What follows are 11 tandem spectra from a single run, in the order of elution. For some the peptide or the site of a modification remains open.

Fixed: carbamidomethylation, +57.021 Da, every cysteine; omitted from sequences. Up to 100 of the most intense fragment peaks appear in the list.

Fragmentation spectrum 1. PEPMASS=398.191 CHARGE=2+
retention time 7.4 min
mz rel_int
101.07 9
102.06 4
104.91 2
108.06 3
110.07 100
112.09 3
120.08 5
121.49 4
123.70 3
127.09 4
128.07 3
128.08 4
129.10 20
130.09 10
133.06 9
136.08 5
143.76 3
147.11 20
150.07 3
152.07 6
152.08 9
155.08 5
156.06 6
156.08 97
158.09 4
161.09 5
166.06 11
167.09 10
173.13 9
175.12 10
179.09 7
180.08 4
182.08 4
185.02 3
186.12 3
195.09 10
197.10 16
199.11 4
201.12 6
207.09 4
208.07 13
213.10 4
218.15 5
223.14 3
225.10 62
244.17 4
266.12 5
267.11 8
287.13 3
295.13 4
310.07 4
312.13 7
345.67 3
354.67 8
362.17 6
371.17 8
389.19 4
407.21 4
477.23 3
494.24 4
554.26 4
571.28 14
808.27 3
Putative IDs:
  SHSLSQH (confidence 95%)
Assigned peaks: 156.08 y1; 371.17 y3; 571.28 y5; 354.67 y6^2; 225.10 b2; 312.13 b3; 266.12 y2-H2O; 267.11 y2-NH3; 554.26 y5-NH3; 207.09 b2-H2O; 494.24 b5-H2O; 197.10 a2; 389.19 p-H2O^2; 173.13 internal SL-CO; 201.12 internal SL; 101.07 Q immonium; 110.07 H immonium

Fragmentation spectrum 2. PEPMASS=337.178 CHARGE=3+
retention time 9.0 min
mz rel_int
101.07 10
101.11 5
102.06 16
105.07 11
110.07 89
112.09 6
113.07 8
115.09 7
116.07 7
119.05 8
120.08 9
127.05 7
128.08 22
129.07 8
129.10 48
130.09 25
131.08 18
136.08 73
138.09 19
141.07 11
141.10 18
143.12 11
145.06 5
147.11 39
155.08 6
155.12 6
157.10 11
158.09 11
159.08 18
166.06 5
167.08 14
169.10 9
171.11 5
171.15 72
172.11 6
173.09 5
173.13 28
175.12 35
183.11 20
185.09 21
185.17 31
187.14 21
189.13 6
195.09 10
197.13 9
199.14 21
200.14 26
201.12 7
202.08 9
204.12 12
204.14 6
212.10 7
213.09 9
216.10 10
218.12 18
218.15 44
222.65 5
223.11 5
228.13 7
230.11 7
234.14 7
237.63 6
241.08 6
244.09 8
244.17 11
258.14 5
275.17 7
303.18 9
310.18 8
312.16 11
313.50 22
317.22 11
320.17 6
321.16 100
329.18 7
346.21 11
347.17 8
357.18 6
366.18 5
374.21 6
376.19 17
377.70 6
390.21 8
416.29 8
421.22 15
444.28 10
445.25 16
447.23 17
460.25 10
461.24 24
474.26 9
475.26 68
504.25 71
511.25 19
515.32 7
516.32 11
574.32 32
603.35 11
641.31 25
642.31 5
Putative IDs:
  APSIHGGSGGR[+14.0157] (confidence 80%)
Assigned peaks: 189.13 y1; 303.18 y3; 390.21 y4; 447.23 y5; 504.25 y6; 641.31 y7; 321.16 y7^2; 377.70 y8^2; 421.22 y9^2; 313.50 y10^3; 169.10 b2; 172.11 y1-NH3; 312.16 y7-H2O^2; 141.10 a2; 228.13 a3; 202.08 internal GGS; 110.07 H immonium

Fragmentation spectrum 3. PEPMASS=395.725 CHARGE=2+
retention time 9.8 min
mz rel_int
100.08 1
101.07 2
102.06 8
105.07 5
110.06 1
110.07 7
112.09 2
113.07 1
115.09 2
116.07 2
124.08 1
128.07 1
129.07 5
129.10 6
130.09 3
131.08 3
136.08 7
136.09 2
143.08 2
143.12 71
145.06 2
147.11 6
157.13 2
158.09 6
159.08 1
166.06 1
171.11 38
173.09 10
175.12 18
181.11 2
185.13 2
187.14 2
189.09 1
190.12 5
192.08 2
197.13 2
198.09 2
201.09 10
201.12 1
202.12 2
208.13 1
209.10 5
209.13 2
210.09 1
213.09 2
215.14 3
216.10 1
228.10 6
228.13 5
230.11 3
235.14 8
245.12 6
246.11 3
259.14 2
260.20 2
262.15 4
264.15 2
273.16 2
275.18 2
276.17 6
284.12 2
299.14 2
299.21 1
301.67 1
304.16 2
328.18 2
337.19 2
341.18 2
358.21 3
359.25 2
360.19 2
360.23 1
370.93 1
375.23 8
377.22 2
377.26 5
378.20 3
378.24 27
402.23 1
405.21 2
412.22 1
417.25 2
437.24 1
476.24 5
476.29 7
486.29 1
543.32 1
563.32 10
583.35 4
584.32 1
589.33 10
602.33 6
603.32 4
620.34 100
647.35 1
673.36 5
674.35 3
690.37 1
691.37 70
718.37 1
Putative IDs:
  VAGSTLSR (confidence 99%)
Assigned peaks: 175.12 y1; 262.15 y2; 375.23 y3; 476.29 y4; 563.32 y5; 620.34 y6; 691.37 y7; 171.11 b2; 228.13 b3; 158.09 y1-NH3; 245.12 y2-NH3; 358.21 y3-NH3; 273.16 y5-H2O^2; 602.33 y6-H2O; 301.67 y6-H2O^2; 673.36 y7-H2O; 674.35 y7-NH3; 337.19 y7-H2O^2; 143.12 a2; 101.07 internal AG-CO; 129.07 internal AG; 145.06 internal GS; 187.14 internal TL-CO; 189.09 internal ST; 197.13 internal TL-H2O; 198.09 internal AGS-H2O; 201.12 internal LS; 215.14 internal TL; 216.10 internal AGS; 228.10 internal GST-H2O; 246.11 internal GST; 112.09 R-NH3 immonium

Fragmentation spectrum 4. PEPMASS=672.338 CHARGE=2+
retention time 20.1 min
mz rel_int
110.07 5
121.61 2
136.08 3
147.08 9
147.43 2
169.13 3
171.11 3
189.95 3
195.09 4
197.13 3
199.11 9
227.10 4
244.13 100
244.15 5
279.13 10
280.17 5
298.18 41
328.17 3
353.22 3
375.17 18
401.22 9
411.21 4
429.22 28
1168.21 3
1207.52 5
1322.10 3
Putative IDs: not identified

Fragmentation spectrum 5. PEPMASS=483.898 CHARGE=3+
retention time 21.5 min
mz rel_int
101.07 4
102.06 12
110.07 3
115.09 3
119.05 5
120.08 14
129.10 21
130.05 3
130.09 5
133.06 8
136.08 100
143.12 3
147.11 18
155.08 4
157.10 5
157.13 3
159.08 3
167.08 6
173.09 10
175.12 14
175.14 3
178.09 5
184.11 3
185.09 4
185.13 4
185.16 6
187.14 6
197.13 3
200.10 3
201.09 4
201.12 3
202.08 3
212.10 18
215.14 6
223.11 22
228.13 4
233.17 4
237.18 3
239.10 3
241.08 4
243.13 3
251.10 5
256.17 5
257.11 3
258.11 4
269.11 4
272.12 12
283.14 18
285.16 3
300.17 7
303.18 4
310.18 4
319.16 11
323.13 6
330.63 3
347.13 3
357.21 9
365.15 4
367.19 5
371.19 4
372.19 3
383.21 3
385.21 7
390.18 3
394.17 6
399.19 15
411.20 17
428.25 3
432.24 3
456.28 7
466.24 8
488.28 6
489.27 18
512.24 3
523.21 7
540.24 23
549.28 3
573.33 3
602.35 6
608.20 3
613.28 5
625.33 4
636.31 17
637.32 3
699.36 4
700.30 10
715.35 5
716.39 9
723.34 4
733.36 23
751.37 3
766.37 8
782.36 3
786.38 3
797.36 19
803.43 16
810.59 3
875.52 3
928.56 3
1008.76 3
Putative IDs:
  PNAQELPSM[+15.9949]YQR (confidence 99%)
Assigned peaks: 175.12 y1; 303.18 y2; 466.24 y3; 613.28 y4; 700.30 y5; 797.36 y6; 399.19 y6^2; 212.10 b2; 283.14 b3; 411.20 b4; 540.24 b5; 549.28 y4-CH4SO; 733.36 y6-CH4SO; 390.18 y6-H2O^2; 394.17 b4-NH3; 523.21 b5-NH3; 636.31 b6-NH3; 184.11 a2; 383.21 a4; 512.24 a5; 157.10 internal PS-CO; 167.08 internal PS-H2O; 185.09 internal PS; 200.10 internal AQ; 215.14 internal EL-CO; 243.13 internal EL; 258.11 internal QE; 371.19 internal QEL; 101.07 Q immonium; 102.06 E immonium; 136.08 Y immonium

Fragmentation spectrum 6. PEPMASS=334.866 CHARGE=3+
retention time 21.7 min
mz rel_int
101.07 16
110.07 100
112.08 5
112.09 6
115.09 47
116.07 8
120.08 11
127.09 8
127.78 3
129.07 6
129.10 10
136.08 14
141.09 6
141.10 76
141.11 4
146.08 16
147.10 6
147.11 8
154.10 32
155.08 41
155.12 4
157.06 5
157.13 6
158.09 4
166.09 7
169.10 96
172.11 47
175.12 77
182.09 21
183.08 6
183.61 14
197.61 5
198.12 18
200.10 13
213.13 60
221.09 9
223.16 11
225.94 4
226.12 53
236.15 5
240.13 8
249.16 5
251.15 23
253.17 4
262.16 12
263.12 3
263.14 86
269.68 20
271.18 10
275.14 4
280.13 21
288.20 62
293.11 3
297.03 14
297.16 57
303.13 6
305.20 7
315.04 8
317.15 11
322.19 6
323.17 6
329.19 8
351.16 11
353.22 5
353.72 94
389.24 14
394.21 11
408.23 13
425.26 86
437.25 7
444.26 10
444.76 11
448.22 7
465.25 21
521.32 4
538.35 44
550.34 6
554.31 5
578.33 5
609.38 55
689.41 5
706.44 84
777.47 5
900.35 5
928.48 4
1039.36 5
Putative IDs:
  PQAPALHLR (confidence 99%)
Assigned peaks: 175.12 y1; 288.20 y2; 425.26 y3; 213.13 y3^2; 538.35 y4; 269.68 y4^2; 609.38 y5; 305.20 y5^2; 706.44 y6; 353.72 y6^2; 236.15 y6^3; 777.47 y7; 389.24 y7^2; 226.12 b2; 297.16 b3; 394.21 b4; 465.25 b5; 578.33 b6; 158.09 y1-NH3; 271.18 y2-NH3; 408.23 y3-NH3; 521.32 y4-NH3; 689.41 y6-NH3; 444.76 y8-NH3^2; 280.13 b3-NH3; 448.22 b5-NH3; 198.12 a2; 437.25 a5; 550.34 a6; 329.19 p-NH3^3; 141.10 internal AP-CO; 169.10 internal AP; 172.11 internal QA-CO; 200.10 internal QA; 223.16 internal LH-CO; 240.13 internal APA; 251.15 internal LH; 322.19 internal ALH; 353.22 internal APAL; 101.07 Q immonium; 110.07 H immonium; 112.09 R-NH3 immonium

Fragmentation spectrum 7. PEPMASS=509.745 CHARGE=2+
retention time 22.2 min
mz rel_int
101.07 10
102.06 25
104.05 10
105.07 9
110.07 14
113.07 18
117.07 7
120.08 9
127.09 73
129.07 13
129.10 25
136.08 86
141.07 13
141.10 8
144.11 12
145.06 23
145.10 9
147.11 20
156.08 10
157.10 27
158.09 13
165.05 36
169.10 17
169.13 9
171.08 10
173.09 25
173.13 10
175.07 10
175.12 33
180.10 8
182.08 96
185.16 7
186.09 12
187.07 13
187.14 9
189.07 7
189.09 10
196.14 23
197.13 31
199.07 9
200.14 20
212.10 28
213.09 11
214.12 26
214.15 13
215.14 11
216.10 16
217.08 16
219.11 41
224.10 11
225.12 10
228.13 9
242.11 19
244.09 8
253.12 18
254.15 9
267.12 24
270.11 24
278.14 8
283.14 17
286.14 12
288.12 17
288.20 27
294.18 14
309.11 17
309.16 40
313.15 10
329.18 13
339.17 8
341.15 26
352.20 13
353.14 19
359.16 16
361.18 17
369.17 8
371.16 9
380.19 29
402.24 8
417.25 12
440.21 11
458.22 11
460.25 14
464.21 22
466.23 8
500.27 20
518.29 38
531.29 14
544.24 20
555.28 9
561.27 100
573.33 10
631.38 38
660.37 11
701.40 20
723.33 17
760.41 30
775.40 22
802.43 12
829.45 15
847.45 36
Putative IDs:
  VGETAPPNAY (confidence 99%)
Assigned peaks: 182.08 y1; 253.12 y2; 464.21 y4; 561.27 y5; 157.10 b2; 286.14 b3; 458.22 b5; 555.28 b6; 544.24 y5-NH3; 369.17 b4-H2O; 440.21 b5-H2O; 129.10 a2; 270.11 internal GET-H2O; 283.14 internal PNA; 288.12 internal GET; 309.16 internal PPN; 359.16 internal GETA; 380.19 internal APPN; 102.06 E immonium; 136.08 Y immonium

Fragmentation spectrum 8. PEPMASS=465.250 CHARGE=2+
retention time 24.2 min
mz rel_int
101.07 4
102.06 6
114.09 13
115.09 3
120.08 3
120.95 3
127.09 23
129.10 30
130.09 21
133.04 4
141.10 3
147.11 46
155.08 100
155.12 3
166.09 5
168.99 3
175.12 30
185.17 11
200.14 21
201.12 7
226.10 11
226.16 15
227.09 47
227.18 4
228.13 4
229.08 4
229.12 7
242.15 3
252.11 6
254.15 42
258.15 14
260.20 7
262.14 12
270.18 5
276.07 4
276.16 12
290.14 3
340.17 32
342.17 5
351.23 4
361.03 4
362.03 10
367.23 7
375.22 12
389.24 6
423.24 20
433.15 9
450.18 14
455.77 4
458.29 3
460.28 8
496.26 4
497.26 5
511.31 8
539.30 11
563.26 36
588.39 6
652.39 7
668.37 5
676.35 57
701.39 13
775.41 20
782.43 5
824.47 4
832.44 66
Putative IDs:
  PGVLLCDR (confidence 90%)
Assigned peaks: 175.12 y1; 290.14 y2; 450.18 y3; 563.26 y4; 676.35 y5; 775.41 y6; 832.44 y7; 155.08 b2; 254.15 b3; 367.23 b4; 433.15 y3-NH3; 127.09 a2; 226.16 a3; 227.18 internal LL; 270.18 internal GVL; 276.07 internal CD; 133.04 C(cam) immonium

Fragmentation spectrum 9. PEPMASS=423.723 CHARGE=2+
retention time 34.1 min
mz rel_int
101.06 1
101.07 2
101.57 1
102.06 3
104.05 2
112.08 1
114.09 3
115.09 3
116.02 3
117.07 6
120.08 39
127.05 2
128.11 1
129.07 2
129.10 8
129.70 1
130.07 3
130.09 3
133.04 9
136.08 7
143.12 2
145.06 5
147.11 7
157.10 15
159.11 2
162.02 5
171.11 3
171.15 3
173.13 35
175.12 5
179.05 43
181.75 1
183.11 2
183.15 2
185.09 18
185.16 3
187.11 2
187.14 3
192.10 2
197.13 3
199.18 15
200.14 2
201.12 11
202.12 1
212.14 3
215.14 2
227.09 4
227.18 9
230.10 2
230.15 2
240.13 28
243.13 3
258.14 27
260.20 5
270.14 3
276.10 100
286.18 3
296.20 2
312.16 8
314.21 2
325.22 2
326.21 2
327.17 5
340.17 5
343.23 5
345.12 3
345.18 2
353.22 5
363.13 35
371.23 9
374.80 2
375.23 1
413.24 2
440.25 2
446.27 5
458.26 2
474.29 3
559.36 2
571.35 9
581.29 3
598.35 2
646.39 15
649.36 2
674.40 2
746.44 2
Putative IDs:
  GSIIISPC (confidence 99%)
Assigned peaks: 179.05 y1; 276.10 y2; 363.13 y3; 145.06 b2; 258.14 b3; 371.23 b4; 571.35 b6; 345.12 y3-H2O; 127.05 b2-H2O; 240.13 b3-H2O; 353.22 b4-H2O; 117.07 a2; 230.15 a3; 343.23 a4; 157.10 internal SP-CO; 173.13 internal SI-CO; 183.11 internal SI-H2O; 185.09 internal SP; 199.18 internal II-CO; 201.12 internal SI; 227.18 internal II; 296.20 internal SII-H2O; 314.21 internal SII; 133.04 C(cam) immonium

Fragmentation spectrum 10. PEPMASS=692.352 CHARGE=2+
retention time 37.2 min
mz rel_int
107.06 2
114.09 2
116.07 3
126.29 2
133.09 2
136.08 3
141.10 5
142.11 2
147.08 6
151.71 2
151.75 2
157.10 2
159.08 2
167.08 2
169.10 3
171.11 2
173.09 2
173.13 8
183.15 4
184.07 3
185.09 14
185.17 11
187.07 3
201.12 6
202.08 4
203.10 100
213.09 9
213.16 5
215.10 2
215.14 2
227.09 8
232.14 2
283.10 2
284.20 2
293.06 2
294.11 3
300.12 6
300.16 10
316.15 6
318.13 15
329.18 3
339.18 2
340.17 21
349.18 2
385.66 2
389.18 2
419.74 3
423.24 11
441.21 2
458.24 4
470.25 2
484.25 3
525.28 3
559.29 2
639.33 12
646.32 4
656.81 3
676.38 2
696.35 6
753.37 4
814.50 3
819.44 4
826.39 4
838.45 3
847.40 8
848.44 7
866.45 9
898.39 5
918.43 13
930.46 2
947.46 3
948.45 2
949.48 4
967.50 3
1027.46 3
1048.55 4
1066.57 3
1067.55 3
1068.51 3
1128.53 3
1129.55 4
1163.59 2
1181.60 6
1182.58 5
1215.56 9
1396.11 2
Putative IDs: unknown

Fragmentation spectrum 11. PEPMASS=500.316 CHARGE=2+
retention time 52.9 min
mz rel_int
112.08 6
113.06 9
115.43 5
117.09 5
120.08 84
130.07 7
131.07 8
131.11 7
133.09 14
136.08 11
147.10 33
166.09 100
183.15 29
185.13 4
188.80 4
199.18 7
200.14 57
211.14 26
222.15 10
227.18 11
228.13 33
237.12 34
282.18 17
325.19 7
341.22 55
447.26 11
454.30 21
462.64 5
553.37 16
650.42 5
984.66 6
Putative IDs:
  NILLVPIAF (confidence 99%)
Assigned peaks: 166.09 y1; 237.12 y2; 447.26 y4; 228.13 b2; 341.22 b3; 454.30 b4; 553.37 b5; 650.42 b6; 200.14 a2; 183.15 internal PI-CO; 185.13 internal IA; 199.18 internal IL-CO; 211.14 internal PI; 227.18 internal IL; 282.18 internal PIA; 120.08 F immonium

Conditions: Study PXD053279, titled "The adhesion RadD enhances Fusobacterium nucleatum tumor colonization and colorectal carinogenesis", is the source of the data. Sampled organism(s): Homo sapiens. Surface biotinylated F. nucleatum membrane proteins were bound to streptavidin agarose and incubated with HCT116 membrane proteins. Eluates were reduced, alkylated and trypsin digested, then analysed on a Q Exactive HF. Conditions of this sample: strain: HCT116 (prey membrane proteins); material: streptavidin pull-down eluate; genotype: radD deletion F. nucleatum bait; treatment: bait: biotinylated F. nucleatum membrane proteins. enzyme=trypsin. Spectra from Q Exactive HF, fragmentation method HCD.